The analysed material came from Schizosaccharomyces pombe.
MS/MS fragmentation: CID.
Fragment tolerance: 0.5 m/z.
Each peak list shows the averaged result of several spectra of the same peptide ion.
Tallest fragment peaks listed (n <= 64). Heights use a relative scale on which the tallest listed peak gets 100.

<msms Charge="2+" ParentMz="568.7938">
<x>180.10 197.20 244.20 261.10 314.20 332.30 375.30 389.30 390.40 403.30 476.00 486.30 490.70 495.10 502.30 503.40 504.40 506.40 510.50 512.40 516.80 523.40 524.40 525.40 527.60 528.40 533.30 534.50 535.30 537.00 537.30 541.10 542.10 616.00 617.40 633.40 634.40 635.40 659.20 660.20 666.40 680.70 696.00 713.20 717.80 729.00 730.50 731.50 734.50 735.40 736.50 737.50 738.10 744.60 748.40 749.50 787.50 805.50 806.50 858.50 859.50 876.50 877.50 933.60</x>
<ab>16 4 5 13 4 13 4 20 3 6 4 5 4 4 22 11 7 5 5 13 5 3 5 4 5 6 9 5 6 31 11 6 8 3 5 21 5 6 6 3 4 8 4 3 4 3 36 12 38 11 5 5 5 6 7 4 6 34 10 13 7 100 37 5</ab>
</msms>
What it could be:
1) LM(ox)AATMIGQGK | firm, 99%
Backbone bonds with an ion: 8 of 10; Source protein: Probable delta-1-pyrroline-5-carboxylate dehydrogenase (SPBC24C6.04, O74766); Location: 124-134; Taxon: Schizosaccharomyces pombe; Residues whose order the peaks leave open: G8-Q9, G10-K11
Ions assigned: b2 at 261.10, y3 or b3 at 332.30, a4 at 375.30, y4 at 389.30, y4+i at 390.40, b4 at 403.30, b5-H2O at 486.30, y5 at 502.30, y10(2+) at 512.40, b6-H2O at 617.40, y6 at 633.40, y6+i at 634.40, b6 at 635.40, b7-H2O at 730.50, b7-H2O+i at 731.50, y7 at 734.50, y7+i at 735.40, b7 at 748.40, b7+i at 749.50, y8 at 805.50, y8+i at 806.50, y9-H2O at 858.50, y9 at 876.50, y9+i at 877.50, b9 at 933.60